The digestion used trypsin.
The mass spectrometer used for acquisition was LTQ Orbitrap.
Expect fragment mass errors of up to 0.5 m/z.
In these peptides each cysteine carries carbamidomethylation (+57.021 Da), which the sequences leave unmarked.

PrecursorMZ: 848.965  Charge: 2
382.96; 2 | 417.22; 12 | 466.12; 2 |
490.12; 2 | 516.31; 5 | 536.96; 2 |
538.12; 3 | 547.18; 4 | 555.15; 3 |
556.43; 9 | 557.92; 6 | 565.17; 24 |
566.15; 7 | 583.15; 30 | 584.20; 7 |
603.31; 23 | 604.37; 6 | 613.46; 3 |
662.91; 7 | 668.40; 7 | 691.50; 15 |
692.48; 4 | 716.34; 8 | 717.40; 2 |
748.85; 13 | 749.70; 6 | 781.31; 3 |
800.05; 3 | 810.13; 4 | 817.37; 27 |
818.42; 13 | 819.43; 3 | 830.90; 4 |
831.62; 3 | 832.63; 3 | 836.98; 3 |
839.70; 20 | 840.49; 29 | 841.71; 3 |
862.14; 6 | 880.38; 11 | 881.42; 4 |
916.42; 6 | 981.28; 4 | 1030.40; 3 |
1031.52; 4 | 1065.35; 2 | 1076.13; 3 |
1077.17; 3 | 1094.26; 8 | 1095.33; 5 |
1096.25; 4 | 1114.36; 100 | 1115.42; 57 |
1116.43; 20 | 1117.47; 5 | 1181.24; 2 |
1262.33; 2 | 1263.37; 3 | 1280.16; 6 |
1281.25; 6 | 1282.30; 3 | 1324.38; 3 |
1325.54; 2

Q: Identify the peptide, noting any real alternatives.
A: VTDGPIPTVTLSVNQR (confidence 0.99)

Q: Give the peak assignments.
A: 1114.36 [y10], 1115.42 [y10 13C], 583.15 [b6], 817.37 [y7], 565.17 [b6-H2O], 603.31 [y5], 839.70 [p-H2O++], 691.50 [y13++], 748.85 [y14++], 818.42 [y7 13C], 417.22 [y3], 880.38 [b9], 716.34 [y6], 584.20 [b6 13C], 566.15 [b6-H2O 13C], 604.37 [y5 13C], 916.42 [y8], 516.31 [y4], 881.42 [b9 13C], 555.15 [a6], 781.31 [b8], 717.40 [y6 13C]